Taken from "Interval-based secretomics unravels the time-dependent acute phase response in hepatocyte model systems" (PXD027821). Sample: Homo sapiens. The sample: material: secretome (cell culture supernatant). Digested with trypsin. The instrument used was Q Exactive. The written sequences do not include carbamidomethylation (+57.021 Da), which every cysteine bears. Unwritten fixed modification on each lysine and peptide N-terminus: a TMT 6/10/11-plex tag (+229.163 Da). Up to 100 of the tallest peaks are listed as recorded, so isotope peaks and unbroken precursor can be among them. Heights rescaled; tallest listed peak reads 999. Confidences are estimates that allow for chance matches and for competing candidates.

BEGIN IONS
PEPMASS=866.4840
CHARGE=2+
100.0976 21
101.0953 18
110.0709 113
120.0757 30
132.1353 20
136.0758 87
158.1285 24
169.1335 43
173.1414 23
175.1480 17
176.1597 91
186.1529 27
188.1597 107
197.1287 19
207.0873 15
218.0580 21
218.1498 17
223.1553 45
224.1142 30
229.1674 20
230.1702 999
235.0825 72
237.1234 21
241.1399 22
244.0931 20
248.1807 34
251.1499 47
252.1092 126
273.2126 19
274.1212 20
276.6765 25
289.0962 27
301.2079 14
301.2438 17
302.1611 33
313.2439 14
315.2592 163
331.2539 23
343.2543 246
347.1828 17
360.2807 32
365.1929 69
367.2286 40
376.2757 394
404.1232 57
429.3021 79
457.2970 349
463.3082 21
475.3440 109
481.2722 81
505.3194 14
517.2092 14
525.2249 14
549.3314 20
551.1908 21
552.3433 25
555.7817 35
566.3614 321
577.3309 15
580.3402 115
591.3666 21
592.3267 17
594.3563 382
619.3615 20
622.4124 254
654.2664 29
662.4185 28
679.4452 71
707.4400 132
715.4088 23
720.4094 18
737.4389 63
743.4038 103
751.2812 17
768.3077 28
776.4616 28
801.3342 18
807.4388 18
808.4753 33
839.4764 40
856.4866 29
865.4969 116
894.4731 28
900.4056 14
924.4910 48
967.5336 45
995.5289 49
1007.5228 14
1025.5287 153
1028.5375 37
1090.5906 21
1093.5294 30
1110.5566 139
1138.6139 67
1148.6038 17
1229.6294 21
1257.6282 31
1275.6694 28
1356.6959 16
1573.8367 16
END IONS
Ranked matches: {"LNHLCGADFVK": 0.99}
Calculated monoisotopic mass: 1730.9544 Da | Error: -0.5 ppm | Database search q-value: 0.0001 | From protein: Phosphoacetylglucosamine mutase (PGM3, O95394) | Residues: 245-255 | Protein's organism: Homo sapiens | Order taken from the database: C5-G6
Matched peaks:
| m/z | ion |
|---|---|
| 230.1702 | cleaved tag |
| 376.2757 | y1 |
| 594.3563 | b3 |
| 457.2970 | b2 |
| 566.3614 | a3 |
| 622.4124 | y3 |
| 343.2543 | b1 |
| 315.2592 | a1 |
| 1025.5287 | y7 |
| 1110.5566 | b8 |
| 707.4400 | b4 |
| 252.1092 | int. NH |
| 110.0709 | imm(H) |
| 475.3440 | y2 |
| 429.3021 | a2 |
| 679.4452 | a4 |
| 365.1929 | int. NHL |
| 1138.6139 | y8 |
| 737.4389 | y4 |
| 404.1232 | int. CGAD |
| 995.5289 | b7 |
| 924.4910 | b6 |
| 251.1499 | int. HL |
| 967.5336 | a7 |
| 223.1553 | int. HL-CO |
| 555.7817 | b8(2+) |
| 808.4753 | y5 |
| 1257.6282 | b9 |
| 1093.5294 | b8-NH3 |
| 224.1142 | int. NH-CO |
| 1275.6694 | y9 |
| 289.0962 | int. CGA |
| 1229.6294 | a9 |
| 218.0580 | int. CG |
| 274.1212 | int. LC |
| 244.0931 | int. GAD |
| 720.4094 | y4-NH3 |
| 1356.6959 | b10 |
| 577.3309 | b3-NH3 |
| 1007.5228 | y7-H2O |
| 525.2249 | int. NHLC |